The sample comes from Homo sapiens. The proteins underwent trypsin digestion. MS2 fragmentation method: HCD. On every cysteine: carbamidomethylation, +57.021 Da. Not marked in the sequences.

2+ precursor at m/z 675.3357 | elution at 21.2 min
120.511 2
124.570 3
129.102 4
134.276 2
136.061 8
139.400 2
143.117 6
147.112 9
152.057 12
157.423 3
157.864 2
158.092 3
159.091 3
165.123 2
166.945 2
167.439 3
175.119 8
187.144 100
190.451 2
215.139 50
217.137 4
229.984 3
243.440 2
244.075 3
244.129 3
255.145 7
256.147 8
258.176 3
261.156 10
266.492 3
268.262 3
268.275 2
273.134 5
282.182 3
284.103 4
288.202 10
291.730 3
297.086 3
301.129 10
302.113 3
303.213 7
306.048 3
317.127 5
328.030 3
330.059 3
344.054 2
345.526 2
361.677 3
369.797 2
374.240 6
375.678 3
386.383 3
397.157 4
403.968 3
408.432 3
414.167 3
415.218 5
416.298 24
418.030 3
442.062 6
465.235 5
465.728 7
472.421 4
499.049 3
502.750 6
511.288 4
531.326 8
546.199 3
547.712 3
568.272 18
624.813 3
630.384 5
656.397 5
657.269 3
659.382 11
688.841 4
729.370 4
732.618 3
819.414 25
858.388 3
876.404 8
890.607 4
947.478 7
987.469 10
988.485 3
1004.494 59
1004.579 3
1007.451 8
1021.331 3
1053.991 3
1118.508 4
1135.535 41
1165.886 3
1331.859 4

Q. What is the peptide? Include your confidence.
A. TLMGQCQDLRK
Estimated confidence: 0.99
Competing matches: nothing close

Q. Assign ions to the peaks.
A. 129.10 (y1-H2O), 147.11 (y1), 187.14 (a2), 215.14 (b2), 303.21 (y2), 317.13 (int MGQ), 416.30 (y3), 465.24 (y7-H2O++), 465.73 (y7-NH3++), 502.75 (y8++), 531.33 (y4), 568.27 (y9++), 624.81 (y10++), 659.38 (y5), 819.41 (y6), 947.48 (y7), 987.47 (y8-NH3), 1004.49 (y8), 1118.51 (y9-NH3), 1135.54 (y9)

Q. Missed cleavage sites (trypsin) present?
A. 1 (after R10).

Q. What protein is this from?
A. Rho guanine nucleotide exchange factor 6 (ARHGEF6, Q15052), residues 413 to 423.

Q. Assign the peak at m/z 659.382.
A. Identity of m/z 659.382: y5 - the last 5 residues (QDLRK), charge 1+.